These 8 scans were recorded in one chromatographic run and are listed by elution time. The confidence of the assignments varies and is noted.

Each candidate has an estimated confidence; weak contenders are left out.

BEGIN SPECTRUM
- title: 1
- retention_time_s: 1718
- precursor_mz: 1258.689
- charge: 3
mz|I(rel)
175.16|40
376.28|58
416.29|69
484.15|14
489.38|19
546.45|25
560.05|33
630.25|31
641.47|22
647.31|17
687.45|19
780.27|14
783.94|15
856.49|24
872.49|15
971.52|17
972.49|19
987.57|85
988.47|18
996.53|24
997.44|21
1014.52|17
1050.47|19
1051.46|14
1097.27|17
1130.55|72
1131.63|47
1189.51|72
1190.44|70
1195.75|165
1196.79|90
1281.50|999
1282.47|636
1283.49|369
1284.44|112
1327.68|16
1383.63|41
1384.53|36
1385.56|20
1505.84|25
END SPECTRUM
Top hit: LLLRVAPDQHTRLLPFAFYSLLSYFHEDAAIR at M+1
Probability correct: 0.55
Next best: something else (prob. 0.45)
Fragment assignments:
y1 175.16
y19^2 1130.55
y25^2 1505.84

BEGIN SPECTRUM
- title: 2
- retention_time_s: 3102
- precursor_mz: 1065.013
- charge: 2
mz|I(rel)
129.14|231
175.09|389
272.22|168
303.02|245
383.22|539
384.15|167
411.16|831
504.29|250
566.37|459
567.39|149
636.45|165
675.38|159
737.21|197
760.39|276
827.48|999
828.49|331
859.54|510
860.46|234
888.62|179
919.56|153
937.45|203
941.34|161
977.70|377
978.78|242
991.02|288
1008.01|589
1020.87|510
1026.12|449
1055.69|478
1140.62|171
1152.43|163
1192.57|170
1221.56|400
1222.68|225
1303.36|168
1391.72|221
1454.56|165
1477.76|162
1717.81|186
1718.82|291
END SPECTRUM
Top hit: LGCHPQTGFADIQGHPFFR at M+1
Probability correct: 0.90
Fragment assignments:
y1 175.09
a4 383.22
b4 411.16
y4 566.37
y4+i 567.39
b6 636.45
b7 737.21
y6 760.39
y15^2 859.54
y7 888.62
b9 941.34
b18^2 977.70
y18^2 1008.01
p-H2O^2 1055.69
y12 1391.72
y15 1717.81

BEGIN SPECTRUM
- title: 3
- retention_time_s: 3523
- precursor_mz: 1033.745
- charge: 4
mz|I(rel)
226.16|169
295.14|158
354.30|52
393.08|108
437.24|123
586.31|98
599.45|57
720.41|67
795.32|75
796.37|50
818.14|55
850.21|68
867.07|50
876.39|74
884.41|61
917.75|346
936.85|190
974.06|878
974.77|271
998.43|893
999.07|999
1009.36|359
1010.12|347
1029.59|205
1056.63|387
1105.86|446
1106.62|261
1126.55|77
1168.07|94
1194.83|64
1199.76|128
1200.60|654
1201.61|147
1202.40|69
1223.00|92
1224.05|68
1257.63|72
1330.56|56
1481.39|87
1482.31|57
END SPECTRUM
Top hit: not identified

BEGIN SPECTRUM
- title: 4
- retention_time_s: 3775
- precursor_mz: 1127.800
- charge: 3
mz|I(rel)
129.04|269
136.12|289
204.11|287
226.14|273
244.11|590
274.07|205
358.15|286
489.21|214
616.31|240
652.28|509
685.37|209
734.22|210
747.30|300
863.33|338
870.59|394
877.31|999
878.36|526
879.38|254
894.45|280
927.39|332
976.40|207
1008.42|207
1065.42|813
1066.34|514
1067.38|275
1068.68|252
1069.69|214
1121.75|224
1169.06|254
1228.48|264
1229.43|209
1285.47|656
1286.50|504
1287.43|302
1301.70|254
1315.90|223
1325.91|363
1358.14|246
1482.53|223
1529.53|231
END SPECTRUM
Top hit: YTSHYPQ[Deamidated]PGDDGYEEINEGYGNFMEENPK
Probability correct: 0.60
Next best: YTSHYPQPGDDGYEEIN[Deamidated]EGYGNFMEENPK (prob. 0.20); something else (prob. 0.20)
Fragment assignments under the best match:
y1-H2O 129.04
imm Y 136.12
y2-H2O 226.14
y2 244.11
y3 358.15
b4 489.21
y5 616.31
b5 652.28
y6 747.30
b15^2 870.59
y7 894.45
b16^2 927.39
y8 1008.42
y9 1065.42
y9+i 1066.34
p-H2O^3 1121.75
y10 1228.48
y10+i 1229.43
y11 1285.47
y11+i 1286.50
b13 1482.53

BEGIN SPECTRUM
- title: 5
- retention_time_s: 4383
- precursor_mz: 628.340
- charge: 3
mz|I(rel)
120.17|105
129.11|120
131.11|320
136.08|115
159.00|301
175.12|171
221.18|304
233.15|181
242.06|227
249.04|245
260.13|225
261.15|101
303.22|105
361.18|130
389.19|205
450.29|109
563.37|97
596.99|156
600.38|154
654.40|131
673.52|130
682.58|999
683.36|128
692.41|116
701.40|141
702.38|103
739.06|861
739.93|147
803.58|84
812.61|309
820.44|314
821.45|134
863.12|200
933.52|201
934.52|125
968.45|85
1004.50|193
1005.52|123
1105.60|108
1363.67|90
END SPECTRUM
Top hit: KLMAFTLQ[+0.9840]DLVCLKCR
Probability correct: 0.25
Next best: KLMAFTLQDLVCLKCR at M+1 (prob. 0.20); something else (prob. 0.55)
Fragment assignments under the best match:
imm F 120.17
y1 175.12
b2 242.06
y2-H2O or y4^2 260.13
y6^2 361.18
y3-NH3 389.19
a5 563.37
b12^2 682.58
b6 692.41
b13^2 739.06
b14^2 803.58
y14-H2O^2 812.61

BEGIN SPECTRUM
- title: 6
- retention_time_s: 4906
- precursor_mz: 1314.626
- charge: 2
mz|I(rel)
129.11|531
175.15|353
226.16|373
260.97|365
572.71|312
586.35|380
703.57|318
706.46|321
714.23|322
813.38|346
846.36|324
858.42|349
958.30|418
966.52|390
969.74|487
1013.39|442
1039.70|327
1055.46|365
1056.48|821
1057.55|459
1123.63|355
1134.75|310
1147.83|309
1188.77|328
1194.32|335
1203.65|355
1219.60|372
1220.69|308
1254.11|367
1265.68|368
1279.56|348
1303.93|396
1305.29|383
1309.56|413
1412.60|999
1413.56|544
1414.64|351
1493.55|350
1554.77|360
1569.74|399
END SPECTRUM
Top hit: YTYGQSSMSPLPQMPIQTLQDNK at M+1
Probability correct: 0.55
Next best: something else (prob. 0.45)
Fragment assignments:
y1-H2O 129.11
y2 260.97
y7 846.36
y9 1056.48
y9+i 1057.55
p-H2O^2 1305.29
y12 1412.60
y12+i 1413.56

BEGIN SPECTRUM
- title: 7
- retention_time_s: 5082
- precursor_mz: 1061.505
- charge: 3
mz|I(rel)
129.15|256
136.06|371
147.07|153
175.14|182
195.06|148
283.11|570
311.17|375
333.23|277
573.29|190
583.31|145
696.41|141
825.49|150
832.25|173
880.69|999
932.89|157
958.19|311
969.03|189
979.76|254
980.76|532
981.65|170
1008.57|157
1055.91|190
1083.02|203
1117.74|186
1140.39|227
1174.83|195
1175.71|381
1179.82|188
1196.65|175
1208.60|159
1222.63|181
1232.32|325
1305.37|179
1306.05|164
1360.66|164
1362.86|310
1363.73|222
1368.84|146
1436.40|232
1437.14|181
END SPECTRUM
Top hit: YFFDFLDEQAEKHNIQDEDTIHIWK at M+1
Probability correct: 0.85
Next best: something else (prob. 0.15)
PTMs: none
Elemental formula: C147H205N35O45
Monoisotopic mass: 3180.4829 Da
Fragment assignments:
y1-H2O 129.15
imm Y 136.06
y1 147.07
a2 283.11
b2 311.17
y2 333.23
b4 573.29
y4 583.31
y5 696.41
y23^3 958.19
y18^2 1117.74
y20-H2O^2 1222.63
y21^2 1305.37
y22^2 1362.86
b22^2 1368.84
y23^2 1436.40

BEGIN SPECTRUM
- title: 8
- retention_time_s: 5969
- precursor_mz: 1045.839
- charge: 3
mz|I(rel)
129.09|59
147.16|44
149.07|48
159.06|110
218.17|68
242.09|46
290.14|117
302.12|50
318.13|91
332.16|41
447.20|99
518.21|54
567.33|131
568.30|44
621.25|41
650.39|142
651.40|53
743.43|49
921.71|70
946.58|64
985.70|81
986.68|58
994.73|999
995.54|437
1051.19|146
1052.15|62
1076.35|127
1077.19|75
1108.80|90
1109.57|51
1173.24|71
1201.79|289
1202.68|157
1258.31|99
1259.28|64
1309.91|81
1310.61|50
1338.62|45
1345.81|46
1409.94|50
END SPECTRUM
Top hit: WMEACLGEDLPPTTELEEGLRN[+0.9840]GVYLAK
Probability correct: 0.80
Next best: something else (prob. 0.20)
Fragment assignments:
y1-H2O 129.09
y1 147.16
imm W 159.06
y2 218.17
a2 290.14
b2 318.13
b3 447.20
b4 518.21
b5 621.25
y6 650.39
y6+i 651.40
y8 921.71
y18-H2O^2 985.70
y18^2 994.73
y19^2 1051.19
y20^2 1108.80
y21^2 1173.24
y22^2 1201.79
y23^2 1258.31
y24^2 1309.91
y26^2 1409.94

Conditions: The sample is from Homo sapiens. The sample: strain: HEK; material: cell lysate; extract: GFP-Trap immunoprecipitation, on-bead trypsin/LysC digest; time: 2 days after transfection. Proteolytic enzyme: trypsin. The fragmentation method was HCD, and the measurements were made on Orbitrap Fusion. The fragment scans are low resolution (about ±0.5 m/z).